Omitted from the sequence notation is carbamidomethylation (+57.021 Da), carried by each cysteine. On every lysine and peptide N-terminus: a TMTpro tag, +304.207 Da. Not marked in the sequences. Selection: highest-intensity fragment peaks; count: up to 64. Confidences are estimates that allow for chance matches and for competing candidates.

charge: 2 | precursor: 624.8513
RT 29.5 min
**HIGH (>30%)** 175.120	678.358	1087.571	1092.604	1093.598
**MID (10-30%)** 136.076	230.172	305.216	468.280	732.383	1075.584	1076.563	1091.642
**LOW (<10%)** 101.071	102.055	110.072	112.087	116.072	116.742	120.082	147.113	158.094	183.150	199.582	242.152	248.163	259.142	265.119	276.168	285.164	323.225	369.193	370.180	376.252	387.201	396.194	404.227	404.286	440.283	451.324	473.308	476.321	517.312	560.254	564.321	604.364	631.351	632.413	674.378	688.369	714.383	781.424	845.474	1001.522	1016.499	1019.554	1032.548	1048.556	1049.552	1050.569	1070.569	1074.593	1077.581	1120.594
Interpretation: YYTIQTR
Confidence: almost certain, 99%
Runners-up: nothing close
Elemental formula: C51[13C]7H90N12[15N]2O16
Calculated monoisotopic mass: 1247.6835 Da
Cleavages seen: 6 of 6
Taxon: Mus musculus
Neutral mass: 1247.688 Da
Order not fixed by the main ion series: none
Fragment ions: y1 = 175.120, y2 = 276.168, y3 = 404.227, y4 = 517.312, y6 = 781.424, b1 = 468.280, b2 = 631.351, b4 = 845.474, b6 = 1074.593, y1-NH3 = 158.094, y2-NH3 = 259.142, y3-NH3 = 387.201, b3-H2O = 714.383, a1 = 440.283, immonium Q = 101.071, immonium R-NH3 = 112.087, immonium Y = 136.076, whole tag = 305.216

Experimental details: Organism: Mus musculus. Experimental condition: material: medial prefrontal cortex. Cleavage enzyme: trypsin. Acquisition instrument: Orbitrap Fusion Lumos.